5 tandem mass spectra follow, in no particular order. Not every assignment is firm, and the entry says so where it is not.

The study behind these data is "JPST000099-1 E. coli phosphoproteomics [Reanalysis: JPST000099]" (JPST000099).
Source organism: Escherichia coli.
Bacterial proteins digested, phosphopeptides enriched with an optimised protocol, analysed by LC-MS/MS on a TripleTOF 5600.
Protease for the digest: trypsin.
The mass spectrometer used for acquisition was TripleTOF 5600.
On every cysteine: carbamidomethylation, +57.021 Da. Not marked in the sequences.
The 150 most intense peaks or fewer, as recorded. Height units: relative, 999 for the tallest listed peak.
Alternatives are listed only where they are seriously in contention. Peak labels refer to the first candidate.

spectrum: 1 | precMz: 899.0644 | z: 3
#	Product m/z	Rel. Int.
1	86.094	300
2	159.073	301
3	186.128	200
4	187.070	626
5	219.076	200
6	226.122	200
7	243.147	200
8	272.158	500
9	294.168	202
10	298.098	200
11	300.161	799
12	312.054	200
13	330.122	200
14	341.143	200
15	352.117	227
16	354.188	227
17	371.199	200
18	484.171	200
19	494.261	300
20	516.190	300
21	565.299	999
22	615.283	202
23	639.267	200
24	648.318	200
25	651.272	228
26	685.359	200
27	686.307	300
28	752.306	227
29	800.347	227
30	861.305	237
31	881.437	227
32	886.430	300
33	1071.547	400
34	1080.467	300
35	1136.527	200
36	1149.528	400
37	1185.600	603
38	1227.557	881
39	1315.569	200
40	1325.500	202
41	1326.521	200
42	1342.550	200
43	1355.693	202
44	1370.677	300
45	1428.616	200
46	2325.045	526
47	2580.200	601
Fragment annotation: 494.261 (y4) | 565.299 (y5) | 1325.500 (y11) | 2325.045 (y20) | 2580.200 (y23) | 187.070 (b2) | 300.161 (b3) | 371.199 (b4) | 685.359 (b7) | 1185.600 (b11) | 1370.677 (b13) | 1080.467 (y10-H3PO4) | 1227.557 (y11-H3PO4) | 1149.528 (y21-H3PO4(2+)) | 272.158 (a3) | 243.147 (NK internal) | 86.094 (imm. L/I)
Call: DAIATVNKQEDANFS[Phospho]NNAM[Oxidation]AEAFK
ID confidence: very likely

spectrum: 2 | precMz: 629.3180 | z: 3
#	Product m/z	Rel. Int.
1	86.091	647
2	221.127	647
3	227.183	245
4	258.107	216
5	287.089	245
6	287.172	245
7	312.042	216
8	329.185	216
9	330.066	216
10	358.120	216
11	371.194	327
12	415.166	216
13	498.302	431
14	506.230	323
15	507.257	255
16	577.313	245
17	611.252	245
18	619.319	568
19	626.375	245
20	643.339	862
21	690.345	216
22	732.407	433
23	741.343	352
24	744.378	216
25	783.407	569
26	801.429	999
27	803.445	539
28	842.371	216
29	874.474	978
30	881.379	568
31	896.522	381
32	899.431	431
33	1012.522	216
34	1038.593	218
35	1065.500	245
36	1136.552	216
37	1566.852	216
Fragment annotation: 741.343 (y7) | 842.371 (y8) | 506.230 (b4) | 619.319 (b5) | 732.407 (b6) | 803.445 (b7) | 874.474 (b8) | 287.172 (y3-H3PO4) | 643.339 (y7-H3PO4) | 744.378 (y8-H3PO4) | 801.429 (y9-H3PO4) | 881.379 (y9-H2O) | 1065.500 (y11-H2O) | 1136.552 (y12-H2O) | 221.127 (a2) | 329.185 (LGTG internal)
Call: TFQEILAALGTGDALAS[Phospho]K
ID confidence: very likely

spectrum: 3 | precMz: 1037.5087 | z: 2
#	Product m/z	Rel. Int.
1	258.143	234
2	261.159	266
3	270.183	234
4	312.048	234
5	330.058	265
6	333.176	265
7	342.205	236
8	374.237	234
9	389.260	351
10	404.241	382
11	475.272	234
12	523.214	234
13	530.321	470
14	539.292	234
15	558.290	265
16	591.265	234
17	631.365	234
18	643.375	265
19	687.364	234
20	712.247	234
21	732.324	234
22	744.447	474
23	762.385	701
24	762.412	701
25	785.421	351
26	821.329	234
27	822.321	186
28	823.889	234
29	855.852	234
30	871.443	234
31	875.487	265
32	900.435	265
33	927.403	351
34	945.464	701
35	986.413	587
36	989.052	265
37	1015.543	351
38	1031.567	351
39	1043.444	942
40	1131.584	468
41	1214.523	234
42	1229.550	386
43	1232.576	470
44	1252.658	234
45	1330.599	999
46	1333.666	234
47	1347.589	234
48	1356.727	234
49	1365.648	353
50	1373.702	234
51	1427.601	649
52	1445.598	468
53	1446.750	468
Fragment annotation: 762.385 (y7) | 986.413 (y9) | 1043.444 (y10) | 1445.598 (y13) | 270.183 (b3) | 744.447 (b7) | 1031.567 (b9) | 945.464 (y10-H3PO4) | 1232.576 (y12-H3PO4) | 1347.589 (y13-H3PO4) | 1427.601 (y13-H2O)
Call: GVLFLVDTWGGS[Phospho]PFNAASR
ID confidence: very likely

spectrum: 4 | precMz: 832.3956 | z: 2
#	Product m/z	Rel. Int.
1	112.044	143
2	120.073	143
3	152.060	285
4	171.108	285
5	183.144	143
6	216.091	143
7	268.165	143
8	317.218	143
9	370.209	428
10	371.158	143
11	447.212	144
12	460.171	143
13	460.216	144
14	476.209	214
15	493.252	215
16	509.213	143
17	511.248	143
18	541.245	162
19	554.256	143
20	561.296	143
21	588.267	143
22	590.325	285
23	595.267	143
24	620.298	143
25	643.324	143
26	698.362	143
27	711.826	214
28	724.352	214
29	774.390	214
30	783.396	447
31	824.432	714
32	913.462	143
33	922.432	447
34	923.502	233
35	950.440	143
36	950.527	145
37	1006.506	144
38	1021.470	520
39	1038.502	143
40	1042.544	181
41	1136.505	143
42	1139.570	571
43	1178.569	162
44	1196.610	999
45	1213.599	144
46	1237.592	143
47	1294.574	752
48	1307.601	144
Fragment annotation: 317.218 (y3) | 1021.470 (y9) | 511.248 (y9(2+)) | 1136.505 (y10) | 1294.574 (y12) | 711.826 (y13(2+)) | 370.209 (b4) | 590.325 (y6-H3PO4) | 824.432 (y8-H3PO4) | 923.502 (y9-H3PO4) | 1139.570 (y11-H3PO4) | 1196.610 (y12-H3PO4) | 783.396 (precursor-H3PO4(2+))
Call: GLAQGTDVSFGS[Phospho]FGLK
ID confidence: very likely
Close rivals: GLAQGTDVS[Phospho]FGSFGLK [long shot]
The fragments leave the site open.

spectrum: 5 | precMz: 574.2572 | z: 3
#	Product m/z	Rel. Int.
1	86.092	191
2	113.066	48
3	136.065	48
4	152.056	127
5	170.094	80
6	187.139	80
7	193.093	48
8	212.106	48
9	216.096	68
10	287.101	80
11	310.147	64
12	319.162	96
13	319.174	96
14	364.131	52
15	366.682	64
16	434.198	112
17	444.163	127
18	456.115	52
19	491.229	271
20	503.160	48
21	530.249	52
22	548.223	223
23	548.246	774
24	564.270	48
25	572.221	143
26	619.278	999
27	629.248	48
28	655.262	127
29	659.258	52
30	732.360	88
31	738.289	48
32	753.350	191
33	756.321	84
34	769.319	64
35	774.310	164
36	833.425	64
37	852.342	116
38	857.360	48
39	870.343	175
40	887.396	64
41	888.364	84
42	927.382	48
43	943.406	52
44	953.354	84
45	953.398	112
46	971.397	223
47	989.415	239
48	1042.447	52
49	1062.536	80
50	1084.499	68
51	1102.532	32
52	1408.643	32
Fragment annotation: 888.364 (y7) | 989.415 (y8) | 491.229 (b4) | 732.360 (b6) | 366.682 (b6(2+)) | 833.425 (b7) | 870.343 (y7-H2O) | 971.397 (y8-H2O)
Call: TM[Oxidation]KNLQTTLDS[Phospho]MNK
ID confidence: toss-up
Close rivals: TM[Oxidation]KNLQTT[Phospho]LDSMNK [long shot]
The fragments leave the site open.